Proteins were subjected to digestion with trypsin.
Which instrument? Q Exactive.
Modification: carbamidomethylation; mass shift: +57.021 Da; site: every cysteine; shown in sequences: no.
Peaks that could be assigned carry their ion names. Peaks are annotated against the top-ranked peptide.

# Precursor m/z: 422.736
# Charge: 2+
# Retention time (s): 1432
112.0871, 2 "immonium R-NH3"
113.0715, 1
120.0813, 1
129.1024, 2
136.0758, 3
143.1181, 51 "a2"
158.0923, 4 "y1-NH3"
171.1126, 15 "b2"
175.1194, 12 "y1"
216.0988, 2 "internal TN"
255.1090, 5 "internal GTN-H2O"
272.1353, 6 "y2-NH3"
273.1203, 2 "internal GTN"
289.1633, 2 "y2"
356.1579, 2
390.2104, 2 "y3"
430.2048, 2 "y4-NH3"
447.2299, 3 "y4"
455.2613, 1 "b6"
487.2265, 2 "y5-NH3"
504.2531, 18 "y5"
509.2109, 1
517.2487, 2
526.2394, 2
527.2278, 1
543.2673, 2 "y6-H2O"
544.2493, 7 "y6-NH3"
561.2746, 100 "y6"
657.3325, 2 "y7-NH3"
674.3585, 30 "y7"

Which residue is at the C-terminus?
That is arginine (R).

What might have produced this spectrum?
{"GIIGGGTNR": "almost certain"}

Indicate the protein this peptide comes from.
Phospho-sugar mutase (pgcA, A0A0B7H150, Treponema phagedenis), residues 55 to 63; number of other genes with the same peptide: 2.